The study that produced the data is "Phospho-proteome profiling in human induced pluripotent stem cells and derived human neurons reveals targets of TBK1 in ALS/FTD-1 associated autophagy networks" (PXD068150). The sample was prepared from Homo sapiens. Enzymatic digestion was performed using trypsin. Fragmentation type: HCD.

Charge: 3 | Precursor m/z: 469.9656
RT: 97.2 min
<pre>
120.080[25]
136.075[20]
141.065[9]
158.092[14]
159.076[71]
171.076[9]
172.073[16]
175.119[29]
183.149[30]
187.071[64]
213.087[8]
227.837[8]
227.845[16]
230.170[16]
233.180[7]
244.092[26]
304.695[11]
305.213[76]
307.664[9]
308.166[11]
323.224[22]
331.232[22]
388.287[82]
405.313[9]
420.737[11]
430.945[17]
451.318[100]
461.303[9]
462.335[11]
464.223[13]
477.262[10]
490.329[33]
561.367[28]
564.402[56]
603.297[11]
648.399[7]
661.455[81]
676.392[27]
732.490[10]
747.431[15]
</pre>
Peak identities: a2 159.076 | b2 187.071 | b3 244.092 | cleaved tag 305.213 | y3++ 331.232 | y1 451.318 | internal GK(tmtpro)-CO 462.335 | internal GK(tmtpro) 490.329 | internal AGK(tmtpro) 561.367 | y2 564.402 | a4 648.399 | y3 661.455 | b4 676.392 | y4 732.490 | b5 747.431
Sequence: DAGK(tmtpro)APLK(tmtpro)
ID confidence: 99%
PTMs: a TMTpro tag on K4 and a TMTpro tag on K8
Monoisotopic mass: 1406.8742 Da
Precursor error: +0.5 ppm
Share of listed intensity explained: 60%
Bond coverage: 6 of 7
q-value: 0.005
Species: Homo sapiens
Observed mass: 1406.875 Da
Order not fixed by the main ion series: D1-A2